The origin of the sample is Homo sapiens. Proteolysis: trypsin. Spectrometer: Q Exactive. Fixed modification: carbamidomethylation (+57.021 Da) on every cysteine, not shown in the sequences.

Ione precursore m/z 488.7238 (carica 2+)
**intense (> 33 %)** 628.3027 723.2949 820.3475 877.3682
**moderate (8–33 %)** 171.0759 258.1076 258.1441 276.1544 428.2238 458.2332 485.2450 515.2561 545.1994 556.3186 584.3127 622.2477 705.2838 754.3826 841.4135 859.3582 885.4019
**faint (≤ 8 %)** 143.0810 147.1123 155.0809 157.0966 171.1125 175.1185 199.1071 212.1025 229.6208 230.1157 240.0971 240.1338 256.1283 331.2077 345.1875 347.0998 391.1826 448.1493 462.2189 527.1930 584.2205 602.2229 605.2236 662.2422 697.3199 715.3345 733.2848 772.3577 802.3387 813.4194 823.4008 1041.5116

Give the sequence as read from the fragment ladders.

The precursor m/z of 488.7238 at charge 2+ translates to a neutral mass of 975.433 Da.

Series: y; read from: C-terminus; start: water plus a proton (19.018):
y1 147.1123: +128.0945 = K
y2 276.1544: +129.0421 = E
y3 391.1826: +115.0282 = D
y4 462.2189: +71.0363 = A
y5 622.2477: +160.0288 = C(+57.02)
y6 723.2949: +101.0472 = T
y7 820.3475: +97.0526 = P
y8 877.3682: +57.0207 = G
Last y ion to whole peptide (MH+): 99.07 = V

Spectrum assigned to VGPTCADEK (calc. 975.433 Da).

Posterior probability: 99%
Ion assignments: 147.1123 y(1), 276.1544 y(2), 391.1826 y(3), 462.2189 y(4), 622.2477 y(5), 723.2949 y(6), 820.3475 y(7), 877.3682 y(8), 157.0966 b(2), 258.1441 y(2)-H2O, 605.2236 y(5)-NH3, 705.2838 y(6)-H2O, 802.3387 y(7)-H2O, 859.3582 y(8)-H2O, 155.0809 int. GP, 171.1125 int. PT-CO, 199.1071 int. PT, 256.1283 int. GPT, 347.0998 int. CAD, 448.1493 int. TCAD, 545.1994 int. PTCAD